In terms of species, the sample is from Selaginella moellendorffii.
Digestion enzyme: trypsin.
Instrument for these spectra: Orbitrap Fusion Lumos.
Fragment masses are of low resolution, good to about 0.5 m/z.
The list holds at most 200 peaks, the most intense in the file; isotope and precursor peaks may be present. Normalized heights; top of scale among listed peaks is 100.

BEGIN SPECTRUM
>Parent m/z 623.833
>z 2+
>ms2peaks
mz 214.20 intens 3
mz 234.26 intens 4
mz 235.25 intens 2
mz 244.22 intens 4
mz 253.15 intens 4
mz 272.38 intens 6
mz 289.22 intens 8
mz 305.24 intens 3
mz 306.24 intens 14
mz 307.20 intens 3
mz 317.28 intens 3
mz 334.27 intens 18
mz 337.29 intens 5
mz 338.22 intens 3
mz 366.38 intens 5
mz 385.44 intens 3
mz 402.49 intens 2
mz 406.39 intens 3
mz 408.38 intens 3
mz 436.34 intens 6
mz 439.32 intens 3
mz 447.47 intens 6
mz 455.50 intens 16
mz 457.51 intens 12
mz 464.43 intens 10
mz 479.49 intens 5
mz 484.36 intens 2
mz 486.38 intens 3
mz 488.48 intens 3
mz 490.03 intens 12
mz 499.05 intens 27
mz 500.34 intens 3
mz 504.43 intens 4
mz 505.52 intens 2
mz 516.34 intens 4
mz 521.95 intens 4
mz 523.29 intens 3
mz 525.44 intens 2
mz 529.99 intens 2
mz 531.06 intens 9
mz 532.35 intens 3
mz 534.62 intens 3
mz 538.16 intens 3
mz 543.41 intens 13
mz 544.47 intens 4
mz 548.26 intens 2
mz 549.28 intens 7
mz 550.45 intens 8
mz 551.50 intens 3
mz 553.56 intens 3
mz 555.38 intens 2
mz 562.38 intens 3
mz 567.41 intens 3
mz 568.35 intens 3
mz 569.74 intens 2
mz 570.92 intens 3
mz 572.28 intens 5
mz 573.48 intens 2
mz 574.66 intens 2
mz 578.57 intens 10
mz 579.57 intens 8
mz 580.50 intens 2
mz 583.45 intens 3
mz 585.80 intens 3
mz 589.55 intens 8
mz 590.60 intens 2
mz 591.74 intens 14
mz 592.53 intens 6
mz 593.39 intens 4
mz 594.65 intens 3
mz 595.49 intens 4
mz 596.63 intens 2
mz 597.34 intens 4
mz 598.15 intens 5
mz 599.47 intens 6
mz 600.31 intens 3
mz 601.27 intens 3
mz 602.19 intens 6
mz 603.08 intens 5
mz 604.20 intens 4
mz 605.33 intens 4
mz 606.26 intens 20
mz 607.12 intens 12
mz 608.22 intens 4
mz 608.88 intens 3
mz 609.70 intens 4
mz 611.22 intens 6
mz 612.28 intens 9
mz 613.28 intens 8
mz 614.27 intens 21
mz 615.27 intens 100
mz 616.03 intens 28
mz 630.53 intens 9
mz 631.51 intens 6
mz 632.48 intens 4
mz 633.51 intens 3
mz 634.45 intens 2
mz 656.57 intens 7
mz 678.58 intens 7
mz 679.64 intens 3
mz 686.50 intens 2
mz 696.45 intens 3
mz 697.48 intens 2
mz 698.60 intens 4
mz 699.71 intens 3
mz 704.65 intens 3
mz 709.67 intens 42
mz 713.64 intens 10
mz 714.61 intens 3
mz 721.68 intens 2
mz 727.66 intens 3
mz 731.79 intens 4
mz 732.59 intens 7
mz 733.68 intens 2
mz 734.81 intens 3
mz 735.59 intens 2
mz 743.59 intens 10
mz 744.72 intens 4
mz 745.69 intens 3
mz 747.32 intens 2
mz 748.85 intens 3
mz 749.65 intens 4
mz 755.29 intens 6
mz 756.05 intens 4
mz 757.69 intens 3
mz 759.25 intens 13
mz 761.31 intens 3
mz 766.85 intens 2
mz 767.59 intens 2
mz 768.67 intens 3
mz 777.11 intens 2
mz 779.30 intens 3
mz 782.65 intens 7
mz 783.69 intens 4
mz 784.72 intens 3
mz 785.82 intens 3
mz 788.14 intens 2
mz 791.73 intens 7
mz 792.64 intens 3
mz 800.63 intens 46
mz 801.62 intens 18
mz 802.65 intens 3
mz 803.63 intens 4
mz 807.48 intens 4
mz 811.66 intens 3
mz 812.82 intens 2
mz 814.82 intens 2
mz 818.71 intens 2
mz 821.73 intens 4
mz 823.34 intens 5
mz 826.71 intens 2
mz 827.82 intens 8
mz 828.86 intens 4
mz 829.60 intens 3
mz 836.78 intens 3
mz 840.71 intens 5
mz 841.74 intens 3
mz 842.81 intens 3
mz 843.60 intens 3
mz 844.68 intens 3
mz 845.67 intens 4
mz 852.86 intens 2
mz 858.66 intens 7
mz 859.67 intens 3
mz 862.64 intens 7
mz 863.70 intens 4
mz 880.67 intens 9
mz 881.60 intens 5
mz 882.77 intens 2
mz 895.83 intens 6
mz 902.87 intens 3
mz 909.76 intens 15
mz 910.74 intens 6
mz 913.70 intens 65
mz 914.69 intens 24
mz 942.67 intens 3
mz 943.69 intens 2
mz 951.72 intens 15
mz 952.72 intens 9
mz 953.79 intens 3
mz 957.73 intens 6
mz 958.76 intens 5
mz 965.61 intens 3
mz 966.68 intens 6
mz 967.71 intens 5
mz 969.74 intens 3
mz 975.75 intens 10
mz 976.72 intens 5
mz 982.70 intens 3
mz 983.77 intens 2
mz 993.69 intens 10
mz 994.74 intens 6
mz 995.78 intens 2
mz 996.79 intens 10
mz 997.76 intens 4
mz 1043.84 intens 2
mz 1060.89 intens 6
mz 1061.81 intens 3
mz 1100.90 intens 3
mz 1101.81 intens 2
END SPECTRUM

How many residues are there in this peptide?
Length: 11 residues.

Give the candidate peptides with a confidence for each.
* WFLGLSHTTGK - 99%

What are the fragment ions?
306.24 [a2] | 334.27 [b2] | 406.39 [y4] | 447.47 [b3] | 457.51 [y9^2] | 486.38 [b4-H2O] | 504.43 [b4] | 531.06 [y10^2] | 543.41 [y5] | 544.47 [y5+i] | 589.55 [a5] | 599.47 [b5-H2O] | 615.27 [parent-H2O^2] | 630.53 [y6] | 686.50 [b6-H2O] | 743.59 [y7] | 744.72 [y7+i] | 800.63 [y8] | 801.62 [y8+i] | 913.70 [y9] | 914.69 [y9+i] | 942.67 [b8] | 943.69 [b8+i]

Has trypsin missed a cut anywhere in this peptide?
Zero.

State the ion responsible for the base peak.
You are looking at parent-H2O^2 at m/z 615.27, which corresponds to the whole peptide after loss of water.

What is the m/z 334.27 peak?
The identity of the m/z 334.27 peak is b2: the first 2 residues (WF), charge 1+.